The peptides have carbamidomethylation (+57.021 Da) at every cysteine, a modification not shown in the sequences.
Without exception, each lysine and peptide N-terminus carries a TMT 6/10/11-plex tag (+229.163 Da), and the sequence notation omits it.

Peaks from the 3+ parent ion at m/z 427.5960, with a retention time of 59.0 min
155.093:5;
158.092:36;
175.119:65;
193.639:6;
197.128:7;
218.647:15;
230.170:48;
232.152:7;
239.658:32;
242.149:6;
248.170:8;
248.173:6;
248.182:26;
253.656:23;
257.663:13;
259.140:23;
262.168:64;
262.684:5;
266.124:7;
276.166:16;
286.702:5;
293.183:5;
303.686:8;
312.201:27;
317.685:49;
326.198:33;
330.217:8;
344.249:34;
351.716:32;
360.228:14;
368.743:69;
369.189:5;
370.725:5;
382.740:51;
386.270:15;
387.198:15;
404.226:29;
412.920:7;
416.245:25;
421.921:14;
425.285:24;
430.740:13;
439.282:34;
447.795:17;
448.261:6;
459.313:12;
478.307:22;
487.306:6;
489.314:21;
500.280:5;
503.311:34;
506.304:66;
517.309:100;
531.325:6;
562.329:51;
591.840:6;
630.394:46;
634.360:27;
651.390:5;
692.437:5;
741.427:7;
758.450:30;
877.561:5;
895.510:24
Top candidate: RHQILQTR
Confidence in the match: 99%
Modifications: only the fixed ones; Formula: C52[13C]4H98N19[15N]O14; Mass error: -1.1 ppm; Matched intensity: 62%; Cleavages seen: 7 of 7; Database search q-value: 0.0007
Peaks accounted for: {"y1": 175.119, "y2": 276.166, "y3": 404.226, "y4": 517.309, "y5": 630.394, "y6": 758.450, "y7": 895.510, "y7^2+": 448.261, "b1": 386.270, "b1^2+": 193.639, "b2^2+": 262.168, "b3": 651.390, "b3^2+": 326.198, "b4^2+": 382.740, "b5": 877.561, "b5^2+": 439.282, "b6^2+": 503.311, "y1-17": 158.092, "y2-17": 259.140, "y3-17": 387.198, "y4-17": 500.280, "y6-17": 741.427, "y6-18^2+": 370.725, "b2-17": 506.304, "b2-17^2+": 253.656, "b3-17": 634.360, "b3-17^2+": 317.685, "parent-17^3+": 421.921, "internal-QI": 242.149, "internal-HQ": 266.124, "cleaved tag": 230.170}

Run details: Material from Homo sapiens was analysed. Recorded for this sample: material: lung tissue; clinical group: never-smoker lung adenocarcinoma without EGFR or ALK alteration; extract: tryptic peptides, high-pH reversed-phase fraction, global proteome; fraction: 19. Digestion protease: trypsin. Fragment spectra were generated by HCD and measured on Q Exactive.